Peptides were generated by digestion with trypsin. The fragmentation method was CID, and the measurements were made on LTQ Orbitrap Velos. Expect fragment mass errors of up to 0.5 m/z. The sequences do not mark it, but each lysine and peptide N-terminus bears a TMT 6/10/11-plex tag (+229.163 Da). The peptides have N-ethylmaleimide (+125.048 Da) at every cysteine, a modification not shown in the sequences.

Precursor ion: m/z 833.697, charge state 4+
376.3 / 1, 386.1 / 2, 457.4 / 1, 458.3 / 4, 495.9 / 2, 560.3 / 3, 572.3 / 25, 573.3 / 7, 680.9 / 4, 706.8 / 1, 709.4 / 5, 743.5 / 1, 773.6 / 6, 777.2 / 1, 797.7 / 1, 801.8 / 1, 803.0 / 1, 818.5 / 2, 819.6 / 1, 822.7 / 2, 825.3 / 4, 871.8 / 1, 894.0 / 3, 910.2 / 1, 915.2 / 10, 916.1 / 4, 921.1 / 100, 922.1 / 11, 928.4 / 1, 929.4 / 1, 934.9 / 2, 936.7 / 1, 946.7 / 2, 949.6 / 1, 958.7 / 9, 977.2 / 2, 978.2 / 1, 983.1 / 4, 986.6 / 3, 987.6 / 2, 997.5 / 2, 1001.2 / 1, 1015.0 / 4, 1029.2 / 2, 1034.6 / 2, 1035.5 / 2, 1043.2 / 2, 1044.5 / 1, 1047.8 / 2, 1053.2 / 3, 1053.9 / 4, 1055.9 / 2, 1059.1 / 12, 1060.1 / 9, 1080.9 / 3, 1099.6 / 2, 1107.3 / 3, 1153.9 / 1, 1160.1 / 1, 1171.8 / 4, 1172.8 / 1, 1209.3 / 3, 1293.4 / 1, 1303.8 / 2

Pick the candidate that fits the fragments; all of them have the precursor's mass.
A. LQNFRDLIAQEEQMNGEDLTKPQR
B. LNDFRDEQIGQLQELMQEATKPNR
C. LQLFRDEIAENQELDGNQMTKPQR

(B)

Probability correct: 0.99
Matched peaks:
m/z 458.3: y6++
m/z 495.9: b6++
m/z 560.3: b7++
m/z 572.3: b3
m/z 573.3: b3 13C
m/z 680.9: b9++
m/z 921.1: y21+++
m/z 958.7: b14++
m/z 986.6: y15++
m/z 1015.0: b15++
m/z 1043.2: y16++
m/z 1107.3: y17++
m/z 1171.8: y18++
m/z 1209.3: b18++